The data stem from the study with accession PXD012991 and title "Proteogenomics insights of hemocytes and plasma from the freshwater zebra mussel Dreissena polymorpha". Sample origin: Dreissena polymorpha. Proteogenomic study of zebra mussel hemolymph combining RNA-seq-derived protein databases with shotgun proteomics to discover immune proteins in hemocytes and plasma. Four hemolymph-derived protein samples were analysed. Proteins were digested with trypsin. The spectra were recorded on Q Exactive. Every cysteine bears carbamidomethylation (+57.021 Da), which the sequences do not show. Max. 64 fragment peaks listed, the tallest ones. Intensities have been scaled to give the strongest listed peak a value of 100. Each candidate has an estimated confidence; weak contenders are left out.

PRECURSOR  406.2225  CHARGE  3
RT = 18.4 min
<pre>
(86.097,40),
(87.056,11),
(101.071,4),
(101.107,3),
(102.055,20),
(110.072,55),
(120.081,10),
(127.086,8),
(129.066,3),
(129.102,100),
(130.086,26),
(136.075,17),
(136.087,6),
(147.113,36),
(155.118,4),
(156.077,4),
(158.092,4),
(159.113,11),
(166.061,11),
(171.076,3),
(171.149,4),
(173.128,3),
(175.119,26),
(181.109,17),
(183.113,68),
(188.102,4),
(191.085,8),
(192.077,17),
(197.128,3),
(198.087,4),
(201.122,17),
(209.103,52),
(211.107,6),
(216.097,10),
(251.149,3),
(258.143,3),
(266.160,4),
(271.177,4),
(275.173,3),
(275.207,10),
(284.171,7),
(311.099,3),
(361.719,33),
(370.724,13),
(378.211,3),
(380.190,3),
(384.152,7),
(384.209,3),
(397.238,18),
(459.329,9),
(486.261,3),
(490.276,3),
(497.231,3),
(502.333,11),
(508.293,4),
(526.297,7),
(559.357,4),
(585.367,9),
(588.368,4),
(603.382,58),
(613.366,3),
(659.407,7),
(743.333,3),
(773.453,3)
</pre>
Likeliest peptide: EVNTNAEALKK
Certainty: 99%
Close rivals: none close
Modified residues: none
Precursor error: -0.2 ppm
Cleavages seen: 6 of 10
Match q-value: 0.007
Protein match: V-type proton ATPase subunit a (DPMN_026949, A0A9D4RD15)
Protein positions: 110-120
Measured neutral mass: 1215.646 Da
Order not fixed by the main ion series: E1-T4, A8-L9
Fragment assignments: immonium L/I = 86.097 | immonium N = 87.056 | immonium K = 101.107 | a(1) = 102.055 | y(1)-H2O = 129.102 | y(1)-NH3 = 130.086 | y(1) = 147.113 | a(2) = 201.122 | b(2)-H2O = 211.107 | y(2) = 275.207 | y(4) = 459.329 | y(9)-NH3++ = 486.261 | y(5) = 588.368 | y(6) = 659.407 | y(7) = 773.453